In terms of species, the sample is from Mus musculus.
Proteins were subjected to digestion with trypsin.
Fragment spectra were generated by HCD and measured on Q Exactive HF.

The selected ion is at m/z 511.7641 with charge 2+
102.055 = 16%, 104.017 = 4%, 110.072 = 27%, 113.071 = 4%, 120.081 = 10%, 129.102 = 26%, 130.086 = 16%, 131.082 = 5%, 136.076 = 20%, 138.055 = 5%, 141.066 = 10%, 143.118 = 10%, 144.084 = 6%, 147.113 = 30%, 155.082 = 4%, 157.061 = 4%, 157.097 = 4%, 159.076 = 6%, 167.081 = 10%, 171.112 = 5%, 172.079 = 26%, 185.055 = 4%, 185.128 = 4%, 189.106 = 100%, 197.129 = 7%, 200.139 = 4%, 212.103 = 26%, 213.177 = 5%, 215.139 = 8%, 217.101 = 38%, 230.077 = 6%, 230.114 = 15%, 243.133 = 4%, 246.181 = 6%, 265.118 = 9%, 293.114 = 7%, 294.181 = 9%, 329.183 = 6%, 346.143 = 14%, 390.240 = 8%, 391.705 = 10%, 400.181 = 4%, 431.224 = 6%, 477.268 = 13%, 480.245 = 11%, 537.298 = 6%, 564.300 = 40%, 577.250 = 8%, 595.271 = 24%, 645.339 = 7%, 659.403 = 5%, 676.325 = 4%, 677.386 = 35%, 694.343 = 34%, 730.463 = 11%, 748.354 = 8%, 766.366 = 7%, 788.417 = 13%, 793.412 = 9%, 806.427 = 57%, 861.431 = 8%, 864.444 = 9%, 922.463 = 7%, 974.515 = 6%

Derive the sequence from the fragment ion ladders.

Precursor m/z 511.7641 at 2+ works out to 1021.514 Da neutral mass.

Start at 19.018 (water plus a proton) and follow the y series from the C-terminus:
y1 147.113: +128.095 = K
y2 246.181: +99.068 = V
y4 390.240: +144.059 = possibly G + S (order not shown)
y5 477.268: +87.028 = S
y6 564.300: +87.032 = S
y7 677.386: +113.086 = L/I
y8 806.427: +129.041 = E
MH+ minus the last y ion: 216.09 = possibly C + L/I, or D + T, or E + S (order not shown)

b series (read from the N-terminus; start 1.007, a proton):
b2 217.101: +216.094 = possibly C + L/I, or D + T, or E + S (order not shown)
b3 346.143: +129.042 = E

Sequence with mass gaps: <gap 216.094>ELSS<gap 144.059>VK. L is written for L/I.

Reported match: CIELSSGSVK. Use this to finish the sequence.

216.094 Da is CI, whose residues add up to 216.093.
144.059 Da is GS, whose residues add up to 144.053.
The peptide's calculated mass is 1021.511 Da.

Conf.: 99%
Matched peaks: 102.055: immonium E, 129.102: y1-H2O+, 130.086: y1-NH3+, 147.113: y1+, 189.106: a2+, 215.139: internal IE-CO, 217.101: b2+, 243.133: internal IE, 246.181: y2+, 346.143: b3+, 390.240: y4+, 477.268: y5+, 564.300: y6+, 677.386: y7+, 788.417: y8-H2O+, 806.427: y8+